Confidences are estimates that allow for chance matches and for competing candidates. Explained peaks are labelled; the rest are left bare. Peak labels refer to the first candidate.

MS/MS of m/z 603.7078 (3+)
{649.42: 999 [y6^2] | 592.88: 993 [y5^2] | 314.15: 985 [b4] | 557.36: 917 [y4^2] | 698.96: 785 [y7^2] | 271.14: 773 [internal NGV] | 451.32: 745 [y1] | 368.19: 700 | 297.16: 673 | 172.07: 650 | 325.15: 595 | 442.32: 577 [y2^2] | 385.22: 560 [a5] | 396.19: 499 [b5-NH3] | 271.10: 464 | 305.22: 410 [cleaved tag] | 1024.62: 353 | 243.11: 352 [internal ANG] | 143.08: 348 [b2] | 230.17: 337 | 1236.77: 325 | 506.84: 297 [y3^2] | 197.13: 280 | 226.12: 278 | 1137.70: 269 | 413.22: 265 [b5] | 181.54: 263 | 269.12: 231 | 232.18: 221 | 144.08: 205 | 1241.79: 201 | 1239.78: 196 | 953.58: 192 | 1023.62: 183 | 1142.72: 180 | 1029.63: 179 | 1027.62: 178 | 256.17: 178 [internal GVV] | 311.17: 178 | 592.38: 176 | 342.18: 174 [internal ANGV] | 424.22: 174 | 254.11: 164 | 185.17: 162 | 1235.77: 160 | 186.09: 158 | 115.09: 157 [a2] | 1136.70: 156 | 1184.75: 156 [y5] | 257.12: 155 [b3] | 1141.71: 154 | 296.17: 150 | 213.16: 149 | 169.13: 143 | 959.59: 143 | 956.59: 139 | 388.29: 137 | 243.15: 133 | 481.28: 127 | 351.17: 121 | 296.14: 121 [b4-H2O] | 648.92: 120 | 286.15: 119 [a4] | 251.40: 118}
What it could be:
1. AANGVVLATEK(tmtpro)K(tmtpro) | 99%
Elemental formula: C68[13C]14H143N17[15N]4O23
Precursor error: -0.1 ppm
Backbone bonds with an ion: 10 of 11
Organism: Mus musculus

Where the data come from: Sample organism: Mus musculus. Proteolysis: trypsin. These spectra were measured on Orbitrap Fusion.